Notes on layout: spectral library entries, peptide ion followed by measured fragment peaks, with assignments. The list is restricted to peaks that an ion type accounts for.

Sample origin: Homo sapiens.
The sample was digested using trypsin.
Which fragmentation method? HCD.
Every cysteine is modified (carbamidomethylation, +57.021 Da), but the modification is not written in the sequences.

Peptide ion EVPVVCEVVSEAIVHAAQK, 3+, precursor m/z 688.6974
102.055	11	a1
110.071	4	imm(H)
129.102	10	y1-H2O
130.086	5	y1-NH3
147.112	12	y1
169.133	73	int. VP-CO
197.128	64	int. VP
201.123	94	a2
211.107	10	b2-H2O
229.118	22	b2
258.143	4	y2-NH3
260.106	10	int. VC
275.171	5	y2
277.656	8	y5 2+
290.079	11	int. CE
296.196	21	int. VPV
308.159	9	b3-H2O
327.189	7	y6 2+
346.208	8	y3
383.732	6	y7 2+
389.148	38	int. VCE
407.228	6	b4-H2O
417.245	19	y4
419.250	9	y8 2+
456.224	11	int. PVVC
488.216	23	int. VVCE
527.288	10	y10 2+
554.303	39	y5
576.820	8	y11 2+
585.267	19	int. PVVCE
612.659	100	y17 3+
626.357	6	y12 2+
653.371	36	y6
684.337	27	b6
690.878	10	y13 2+
766.457	19	y7
770.890	29	y14 2+
820.424	49	y15 2+
837.493	19	y8
869.958	10	y16 2+
870.454	13	y16 2+ iso1
918.485	37	y17 2+
966.533	12	y9
1053.565	41	y10
1152.635	24	y11
1251.715	8	y12
Conf.: 99%

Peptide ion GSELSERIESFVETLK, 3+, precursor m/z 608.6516
102.055	45	imm(E)
117.066	20	a2
120.081	34	imm(F)
127.050	29	b2-H2O
129.102	25	y1-H2O
130.086	19	y1-NH3
145.061	26	b2
147.113	36	y1
173.128	10	int. LS-CO
189.087	7	int. SE-CO
197.128	9	int. TL-H2O
199.072	8	int. SE-H2O
201.124	12	int. LS
203.103	8	int. ET-CO
213.087	7	int. ET-H2O
215.139	9	int. TL
217.082	8	int. SE
229.118	4	int. VE
231.098	8	int. ET
235.108	7	int. SF
243.134	4	int. EL
256.093	40	b3-H2O
260.197	13	y2
274.104	18	b3
361.244	12	y3
490.288	10	y4
589.356	10	y5
602.645	8	prec-H2O 3+
611.346	7	y10 2+
675.867	23	y11 2+
710.379	11	y12-H2O 2+
719.382	100	y12 2+
736.420	6	y6
766.916	9	y13-H2O 2+
775.924	63	y13 2+
776.426	71	y13 2+ iso1
823.455	19	y7
840.446	29	y14 2+
840.949	33	y14 2+ iso1
Conf.: 99%

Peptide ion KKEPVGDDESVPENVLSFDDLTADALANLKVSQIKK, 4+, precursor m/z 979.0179
129.102	32	b2 2+
147.112	14	y1
186.123	11	int. NV-CO
199.107	15	int. EP-CO
214.118	10	int. NV
227.103	34	int. EP
257.197	10	b2
275.208	30	y2
341.146	95	int. PEN
369.177	13	int. PVGD
386.240	17	b3
388.292	11	y3
417.125	10	int. GDDE
440.213	65	int. VPEN
465.161	23	int. SFDD
543.259	12	b10 2+
543.761	12	b10 2+ iso1
553.297	20	int. PENVL
592.793	13	b11 2+
603.382	26	y5
613.248	11	int. PVGDDE
641.320	12	b12 2+
702.453	16	y6
749.955	12	y14 2+
762.860	26	b14 2+
800.474	23	y15 2+
803.892	12	b15-NH3 2+
812.399	26	b15 2+
830.551	27	y7
869.440	10	b8
910.501	11	y25 3+
914.537	11	y17 2+
915.031	23	y17 2+ iso1
972.048	19	y18 2+
1045.578	33	y19 2+
1057.669	22	y9
1067.506	14	b10-H2O
1085.510	21	b10
1089.095	60	y20 2+
1128.712	35	y10
1136.635	12	y21-H2O 2+
1145.634	51	y21 2+
1156.592	14	a11
1166.567	36	b11-H2O
1184.580	100	b11
1195.170	11	y22 2+
1241.796	23	y11
1312.829	26	y12
1365.250	14	y25 2+
1365.744	36	y25 2+ iso1
1427.857	30	y13
1498.895	35	y14
1599.958	18	y15
Conf.: 99%

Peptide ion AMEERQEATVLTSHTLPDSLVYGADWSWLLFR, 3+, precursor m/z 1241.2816
110.072	29	imm(H)
159.092	10	imm(W)
175.119	15	y1
213.087	11	int. PD
221.105	8	int. HT-H2O
225.098	10	int. SH
239.114	7	int. HT
282.108	8	int. PDS-H2O
300.119	11	int. PDS
322.187	16	y2
435.271	21	y3
548.354	15	y4
617.272	12	b5
734.436	11	y5
783.372	17	b14-H2O 2+
792.378	17	b14 2+
821.469	12	y6
833.896	60	b15-H2O 2+
842.901	75	b15 2+
874.374	19	b7
890.439	99	b16-H2O 2+
899.445	100	b16 2+
945.404	9	b8
1005.485	53	b18 2+
1007.546	72	y7
1046.458	12	b9
1049.009	10	b19 2+
1096.540	9	b20-H2O 2+
1097.038	15	b20-NH3 2+
1105.541	21	b20 2+
1122.571	14	y8
1145.527	27	b10
1155.078	43	b21 2+
1193.603	11	y9
1235.284	35	prec-H2O 3+
1250.632	39	y10
1258.607	25	b11
1300.649	10	b24 2+
1358.153	20	b25 2+
1413.697	41	y11
1428.678	8	b13-H2O
1446.689	14	b13
1512.762	18	y12
1712.878	19	y14
1924.965	45	y16
Conf.: 99%

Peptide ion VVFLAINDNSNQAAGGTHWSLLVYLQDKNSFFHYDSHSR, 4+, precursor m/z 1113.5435
120.081	32	imm(F)
171.149	40	a2
185.128	8	int. LA
199.144	72	b2
233.165	27	int. FL-CO
247.144	11	int. VF
261.159	32	int. FL
332.197	41	int. FLA
346.212	100	b3
360.228	19	int. VFL
459.298	32	b4
486.242	43	y4
502.339	19	a5
530.333	64	b5
601.267	9	y5
643.417	15	b6
762.851	26	y12 2+
764.341	14	y6
820.365	8	y13 2+
884.394	8	y14 2+
901.393	15	y7
940.936	10	y15 2+
998.816	9	y25 3+
1022.477	31	y16 2+
1048.450	9	y8
1072.005	9	y17 2+
1155.887	13	y30 3+
1193.899	17	y31 3+
1228.604	13	y20 2+
1232.243	19	y32 3+
1270.258	57	y33 3+
1307.950	38	y34 3+
1321.644	12	y21 2+
1331.628	29	y35 3+
1497.718	18	y25 2+
1524.709	8	y12
1525.714	9	y12 iso1
1568.759	14	y27 2+
Conf.: 99%

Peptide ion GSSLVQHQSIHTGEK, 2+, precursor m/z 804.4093
110.072	4	imm(H)
129.102	3	y1-H2O
214.082	5	b3-H2O
232.093	3	b3
317.182	9	a4
327.165	10	b4-H2O
333.177	18	y3
345.179	16	b4
416.250	5	a5
426.233	8	b5-H2O
434.224	27	y4
444.245	11	b5
553.273	5	y5-H2O
571.283	22	y5
573.785	4	y10-H2O 2+
574.277	9	y10-NH3 2+
582.788	3	y10 2+
583.294	4	y10 2+ iso1
587.799	3	b11 2+
632.324	13	y11 2+
666.834	3	b13 2+
684.371	4	y6
688.867	5	y12 2+
691.357	100	b7-H2O
722.852	4	b14-NH3 2+
731.358	27	b14 2+
732.381	10	y13 2+
771.400	21	y7
795.406	57	prec-H2O 2+
837.417	11	b8
882.429	8	y8-NH3
899.461	21	y8
924.443	4	b9
1019.525	4	b10-H2O
1036.517	39	y9
1146.569	5	y10-H2O
1147.553	14	y10-NH3
1164.574	25	y10
1174.593	15	b11
1263.633	11	y11
1275.637	3	b12
Conf.: 99%